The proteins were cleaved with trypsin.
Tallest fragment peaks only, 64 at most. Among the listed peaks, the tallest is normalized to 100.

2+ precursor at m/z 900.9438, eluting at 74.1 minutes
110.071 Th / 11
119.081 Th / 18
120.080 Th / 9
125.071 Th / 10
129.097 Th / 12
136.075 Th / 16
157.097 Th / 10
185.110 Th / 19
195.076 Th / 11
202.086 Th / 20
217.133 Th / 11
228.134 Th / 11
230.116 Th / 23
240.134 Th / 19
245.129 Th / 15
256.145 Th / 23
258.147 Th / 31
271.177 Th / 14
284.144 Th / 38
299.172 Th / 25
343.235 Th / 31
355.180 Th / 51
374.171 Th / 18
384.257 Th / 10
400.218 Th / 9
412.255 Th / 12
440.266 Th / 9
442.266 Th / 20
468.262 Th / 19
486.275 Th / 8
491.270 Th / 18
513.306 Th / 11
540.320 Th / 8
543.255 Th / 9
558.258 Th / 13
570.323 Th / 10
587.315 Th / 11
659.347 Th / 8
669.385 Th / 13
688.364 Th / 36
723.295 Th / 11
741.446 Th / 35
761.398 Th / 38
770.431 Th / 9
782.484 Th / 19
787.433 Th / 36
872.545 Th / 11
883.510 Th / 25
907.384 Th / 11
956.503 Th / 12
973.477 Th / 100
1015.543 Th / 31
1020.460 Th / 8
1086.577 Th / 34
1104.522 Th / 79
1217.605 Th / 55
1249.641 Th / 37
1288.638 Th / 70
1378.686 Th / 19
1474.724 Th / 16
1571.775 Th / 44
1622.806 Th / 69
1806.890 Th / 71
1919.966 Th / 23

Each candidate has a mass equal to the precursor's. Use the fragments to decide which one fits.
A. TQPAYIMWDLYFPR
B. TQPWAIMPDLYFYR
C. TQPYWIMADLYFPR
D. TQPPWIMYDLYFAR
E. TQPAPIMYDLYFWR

Option B: TQPWAIMPDLYFYR. Ion matches (b and y): 3 for A, 8 for B, 3 for C, 3 for D and 3 for E.

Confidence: near certain, 99%
Peaks accounted for: 973.477 y7, 1104.522 y8, 1288.638 y10, 1217.605 y9, 355.180 int. PWA, 1571.775 y12, 761.398 y5, 299.172 a3, 230.116 b2, 468.262 int. PWAI, 136.075 Imm-Y, 1474.724 y11, 120.080 Imm-F